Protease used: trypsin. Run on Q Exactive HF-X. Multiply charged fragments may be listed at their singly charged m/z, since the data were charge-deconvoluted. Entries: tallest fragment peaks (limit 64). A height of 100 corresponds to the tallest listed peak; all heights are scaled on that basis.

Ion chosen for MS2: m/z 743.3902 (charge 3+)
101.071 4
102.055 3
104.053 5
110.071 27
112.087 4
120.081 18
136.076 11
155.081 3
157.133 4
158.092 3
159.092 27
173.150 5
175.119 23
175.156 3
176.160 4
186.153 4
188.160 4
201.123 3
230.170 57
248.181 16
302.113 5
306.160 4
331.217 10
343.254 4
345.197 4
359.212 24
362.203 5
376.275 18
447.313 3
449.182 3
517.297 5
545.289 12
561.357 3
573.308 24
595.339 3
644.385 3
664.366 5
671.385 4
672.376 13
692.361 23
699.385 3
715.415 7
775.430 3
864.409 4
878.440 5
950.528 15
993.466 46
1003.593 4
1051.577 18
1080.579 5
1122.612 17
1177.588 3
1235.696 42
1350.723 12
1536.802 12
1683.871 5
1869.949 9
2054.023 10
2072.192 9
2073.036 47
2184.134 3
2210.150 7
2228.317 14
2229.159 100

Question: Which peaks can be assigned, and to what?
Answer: imm(E) at 102.06, imm(M) at 104.05, imm(R-NH3) at 112.09, imm(F) at 120.08, y1-NH3 at 158.09, imm(W) at 159.09, y1 at 175.12, cleaved tag at 230.17, internal-WD at 302.11, b1 at 359.21, internal-FWD at 449.18, a2 at 517.30, b2 at 545.29, a3 at 664.37, b3 at 692.36, y4-NH3 at 775.43, b4 at 878.44, y6 at 950.53, b5 at 993.47, y7 at 1051.58, y8 at 1122.61, b7 at 1177.59, y9 at 1235.70, y10 at 1350.72, y11 at 1536.80, y12 at 1683.87, y13 at 1869.95

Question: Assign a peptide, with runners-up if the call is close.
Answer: (tmt)-EWFWDLATGTMK(tmt)ER (99%)

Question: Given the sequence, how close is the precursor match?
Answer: Calc. m/z 743.3907, error -0.6 ppm.